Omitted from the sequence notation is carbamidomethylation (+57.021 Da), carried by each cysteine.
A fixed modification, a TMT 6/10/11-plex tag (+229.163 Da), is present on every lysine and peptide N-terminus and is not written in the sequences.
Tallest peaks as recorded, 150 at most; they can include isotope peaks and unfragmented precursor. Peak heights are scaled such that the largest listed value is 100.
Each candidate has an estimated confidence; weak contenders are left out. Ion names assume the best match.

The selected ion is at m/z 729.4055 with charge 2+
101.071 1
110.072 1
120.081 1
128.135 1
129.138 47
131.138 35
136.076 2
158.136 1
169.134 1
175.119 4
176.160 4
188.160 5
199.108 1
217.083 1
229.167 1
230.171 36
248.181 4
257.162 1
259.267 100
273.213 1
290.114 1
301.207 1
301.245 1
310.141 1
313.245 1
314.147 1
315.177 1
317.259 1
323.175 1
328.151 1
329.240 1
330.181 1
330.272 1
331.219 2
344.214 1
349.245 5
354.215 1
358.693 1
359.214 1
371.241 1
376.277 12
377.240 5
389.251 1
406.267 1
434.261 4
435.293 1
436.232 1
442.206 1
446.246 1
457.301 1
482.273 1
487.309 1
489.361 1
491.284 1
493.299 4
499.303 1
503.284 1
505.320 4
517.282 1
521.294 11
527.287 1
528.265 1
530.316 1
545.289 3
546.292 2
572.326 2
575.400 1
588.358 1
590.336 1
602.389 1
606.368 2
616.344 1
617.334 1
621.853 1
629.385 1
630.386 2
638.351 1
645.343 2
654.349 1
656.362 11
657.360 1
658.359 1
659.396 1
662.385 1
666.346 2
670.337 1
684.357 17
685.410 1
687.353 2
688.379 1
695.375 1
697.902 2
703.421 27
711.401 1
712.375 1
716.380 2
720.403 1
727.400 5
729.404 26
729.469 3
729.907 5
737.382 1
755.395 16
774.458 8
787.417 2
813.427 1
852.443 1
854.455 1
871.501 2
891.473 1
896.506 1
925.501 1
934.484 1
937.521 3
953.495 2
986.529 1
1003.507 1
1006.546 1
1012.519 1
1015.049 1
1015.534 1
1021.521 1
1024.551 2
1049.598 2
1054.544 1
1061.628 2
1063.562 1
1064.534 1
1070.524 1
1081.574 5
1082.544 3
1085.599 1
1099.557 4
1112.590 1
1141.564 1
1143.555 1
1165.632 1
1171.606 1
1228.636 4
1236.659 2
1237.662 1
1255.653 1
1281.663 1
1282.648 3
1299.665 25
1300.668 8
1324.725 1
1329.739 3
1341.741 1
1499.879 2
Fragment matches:
* 376.277 = y1
* 505.320 = y2
* 606.368 = y3
* 703.421 = y4
* 774.458 = y5
* 937.521 = y6
* 1024.551 = y7
* 1081.574 = y8
* 377.240 = b1
* 434.261 = b2
* 521.294 = b3
* 684.357 = b4
* 755.395 = b5
* 852.443 = b6
* 953.495 = b7
* 1082.544 = b8
* 487.309 = y2-H2O
* 588.358 = y3-H2O
* 685.410 = y4-H2O
* 1006.546 = y7-H2O
* 1063.562 = y8-H2O
* 503.284 = b3-H2O
* 666.346 = b4-H2O
* 737.382 = b5-H2O
* 1064.534 = b8-H2O
* 349.245 = a1
* 406.267 = a2
* 493.299 = a3
* 656.362 = a4
* 727.400 = a5
* 925.501 = a7
* 1054.544 = a8
* 720.403 = p-H2O^2
* 729.404 = p^2
* 310.141 = internal-PTE-H2O
* 328.151 = internal-PTE
* 120.081 = imm(F)
* 136.076 = imm(Y)
* 230.171 = tag ion
* 128.135 = reporter ion
* 129.138 = reporter ion
* 131.138 = reporter ion
* 657.360 = a4+i
* 729.907 = p^2+i
Top candidate: FGSYAPTEK
How sure: 0.99
Molecular formula: C62[13C]8H106N12[15N]2O19; Monoisotopic mass: 1456.7968 Da; Error: -0.2 ppm; Intensity explained: 55%; Bond coverage: 8 of 8; From protein: Regulator of sigma-W protease RasP (rasP, O31754); Taxon: Bacillus subtilis; Neutral mass: 1456.796 Da
Apparently also in the isolation window: ESAQAAFSYVR (2+, m/z 729.38): y1 175.119, b2 446.246, b3 517.282, b4 645.343, b5 716.380, b6 787.417, y7 813.427, b7 934.484, y9 1012.519, b8 1021.521, y10 1099.557

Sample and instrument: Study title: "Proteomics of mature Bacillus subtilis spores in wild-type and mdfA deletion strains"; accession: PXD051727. Sample source (organism): Bacillus subtilis PY79. Conditions of this sample: strain: PY79; material: mature spores; extract: high pH reversed-phase peptide fraction; fraction: 4. The proteins were cleaved with trypsin. Note that the instrument was Orbitrap Fusion.